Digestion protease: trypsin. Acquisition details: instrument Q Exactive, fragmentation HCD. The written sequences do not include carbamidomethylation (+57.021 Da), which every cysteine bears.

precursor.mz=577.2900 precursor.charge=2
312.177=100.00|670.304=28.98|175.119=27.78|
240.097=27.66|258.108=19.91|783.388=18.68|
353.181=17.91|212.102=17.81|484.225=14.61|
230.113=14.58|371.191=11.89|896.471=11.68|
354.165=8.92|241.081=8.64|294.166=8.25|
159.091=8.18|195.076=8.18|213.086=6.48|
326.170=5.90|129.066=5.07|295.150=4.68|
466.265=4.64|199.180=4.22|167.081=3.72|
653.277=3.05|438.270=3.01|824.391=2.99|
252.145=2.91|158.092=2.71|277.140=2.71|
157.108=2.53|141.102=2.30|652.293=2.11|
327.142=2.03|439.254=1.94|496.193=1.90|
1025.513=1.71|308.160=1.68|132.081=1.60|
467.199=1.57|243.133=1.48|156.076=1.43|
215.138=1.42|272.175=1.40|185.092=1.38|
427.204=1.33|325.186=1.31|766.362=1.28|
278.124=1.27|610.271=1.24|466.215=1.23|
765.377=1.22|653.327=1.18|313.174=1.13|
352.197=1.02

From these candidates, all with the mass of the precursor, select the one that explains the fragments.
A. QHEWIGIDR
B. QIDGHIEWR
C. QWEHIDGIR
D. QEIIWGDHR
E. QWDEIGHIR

Answer: D

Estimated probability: 0.99
Ions assigned: y1 (175.119), y2 (312.177), y3 (427.204), y4 (484.225), y5 (670.304), y6 (783.388), y7 (896.471), y8 (1025.513), b2 (258.108), b3 (371.191), y1-H2O (157.108), y1-NH3 (158.092), y2-H2O (294.166), y2-NH3 (295.150), y4-H2O (466.215), y4-NH3 (467.199), y5-H2O (652.293), y5-NH3 (653.277), y5-NH3++ (327.142), y6-H2O (765.377), y6-NH3 (766.362), b2-H2O (240.097), b2-NH3 (241.081), b3-H2O (353.181), b3-NH3 (354.165), b4-H2O (466.265), b5-NH3 (653.327), b7-H2O (824.391), a2 (230.113), internal EI-CO (215.138), internal EI (243.133), internal WGDH (496.193), immonium W (159.091)